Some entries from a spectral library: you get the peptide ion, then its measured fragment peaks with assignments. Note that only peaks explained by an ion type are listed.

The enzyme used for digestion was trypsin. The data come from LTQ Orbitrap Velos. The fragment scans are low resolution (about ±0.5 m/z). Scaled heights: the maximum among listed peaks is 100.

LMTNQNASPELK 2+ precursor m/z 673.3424
216.99 ... 5 a2 / 245.02 ... 5 b2 / 260.09 ... 6 y2 / 486.24 ... 78 y4 / 487.17 ... 20 y4 iso1 /
542.19 ... 8 y10-H2O++ / 551.24 ... 56 y10++ / 571.22 ... 5 b5-NH3 / 573.28 ... 47 y5 / 574.24 ... 12 y5 iso1 /
588.18 ... 12 b5 / 616.66 ... 7 y11++ / 644.31 ... 17 y6 / 645.25 ... 6 y6 iso1 / 664.25 ... 100 parent-H2O++ /
685.19 ... 6 b6-NH3 / 702.23 ... 7 b6 / 755.31 ... 5 b7-H2O / 756.28 ... 15 b7-NH3 / 757.22 ... 5 b7-NH3 iso1 /
758.33 ... 27 y7 / 759.31 ... 9 y7 iso1 / 773.28 ... 12 b7 / 774.31 ... 4 b7 iso1 / 842.29 ... 14 b8-H2O /
843.26 ... 28 b8-NH3 / 844.26 ... 8 b8-NH3 iso1 / 860.35 ... 22 b8 / 861.30 ... 9 b8 iso1 / 869.31 ... 4 y8-NH3 /
886.36 ... 11 y8 / 887.34 ... 4 y8 iso1 / 1000.37 ... 17 y9 / 1001.37 ... 9 y9 iso1 / 1069.43 ... 6 b10-NH3 /
1084.38 ... 4 y10-NH3 / 1086.40 ... 9 b10 / 1087.39 ... 4 b10 iso1 / 1101.49 ... 41 y10 / 1102.43 ... 20 y10 iso1 /
1182.50 ... 6 b11-NH3 / 1199.47 ... 9 b11 / 1200.46 ... 6 b11 iso1
Confidence in the match: very high

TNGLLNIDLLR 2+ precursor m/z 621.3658
215.96 ... 4 b2 / 273.02 ... 5 b3 / 288.10 ... 4 y2 / 358.08 ... 6 a4 / 368.10 ... 4 b4-H2O /
369.08 ... 5 b4-NH3 / 386.10 ... 10 b4 / 401.25 ... 7 y3 / 481.19 ... 7 b5-H2O / 482.17 ... 10 b5-NH3 /
483.12 ... 2 b5-NH3 iso1 / 516.27 ... 28 y4 / 517.18 ... 8 y4 iso1 / 612.50 ... 100 parent-H2O++ / 629.37 ... 12 y5 /
630.34 ... 4 y5 iso1 / 708.31 ... 2 b7-H2O / 709.31 ... 10 b7-NH3 / 710.24 ... 3 b7-NH3 iso1 / 743.39 ... 43 y6 /
744.33 ... 15 y6 iso1 / 841.35 ... 3 b8 / 856.45 ... 51 y7 / 857.42 ... 22 y7 iso1 / 937.42 ... 3 b9-NH3 /
954.41 ... 3 b9 / 969.55 ... 4 y8 / 970.57 ... 2 y8 iso1 / 1026.52 ... 20 y9 / 1027.52 ... 10 y9 iso1 /
1050.47 ... 4 b10-NH3 / 1051.41 ... 2 b10-NH3 iso1 / 1067.47 ... 4 b10 / 1068.46 ... 3 b10 iso1
Confidence in the match: very high